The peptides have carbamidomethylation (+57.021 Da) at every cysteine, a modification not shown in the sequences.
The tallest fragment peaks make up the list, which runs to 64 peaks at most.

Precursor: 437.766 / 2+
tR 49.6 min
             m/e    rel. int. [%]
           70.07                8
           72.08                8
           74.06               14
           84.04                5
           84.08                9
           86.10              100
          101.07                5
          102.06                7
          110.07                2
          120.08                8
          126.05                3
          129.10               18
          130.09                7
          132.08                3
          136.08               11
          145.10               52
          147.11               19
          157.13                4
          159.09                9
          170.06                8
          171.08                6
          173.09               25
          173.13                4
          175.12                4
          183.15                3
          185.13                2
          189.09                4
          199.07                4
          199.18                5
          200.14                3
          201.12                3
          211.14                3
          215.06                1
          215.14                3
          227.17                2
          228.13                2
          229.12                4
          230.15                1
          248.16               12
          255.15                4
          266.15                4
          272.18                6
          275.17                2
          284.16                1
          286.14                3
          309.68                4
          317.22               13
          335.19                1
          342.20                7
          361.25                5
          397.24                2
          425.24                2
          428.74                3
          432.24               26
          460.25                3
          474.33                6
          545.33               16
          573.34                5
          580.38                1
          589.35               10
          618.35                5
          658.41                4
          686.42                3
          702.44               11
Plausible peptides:
1. TALDIITK | very strong
Formula: C39H71N9O13
Explained intensity: 59%
Cleavages seen: 6 of 7
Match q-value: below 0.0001
Protein match: Ornithine aminotransferase (A0A7M7G4M8)
Residues: 452-459
Neutral mass: 873.517 Da
Stretches of unproven order: T1-A2
Fragment annotation:
mz,ion
147.11,y1
248.16,y2
361.25,y3
474.33,y4
589.35,y5
702.44,y6
173.09,b2
129.10,y1-H2O
130.09,y1-NH3
230.15,y2-H2O
74.06,a1
145.10,a2
157.13,internal AL-CO
185.13,internal AL
199.18,internal II-CO
201.12,internal LD-CO
215.14,internal IT
227.17,internal II
229.12,internal LD
342.20,internal LDI
84.08,imm(K-NH3)
86.10,imm(L/I)

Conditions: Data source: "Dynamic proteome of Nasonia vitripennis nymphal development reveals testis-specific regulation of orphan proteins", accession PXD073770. Derived from Nasonia vitripennis. Digestion was done with trypsin. Instrument of acquisition: Q Exactive HF.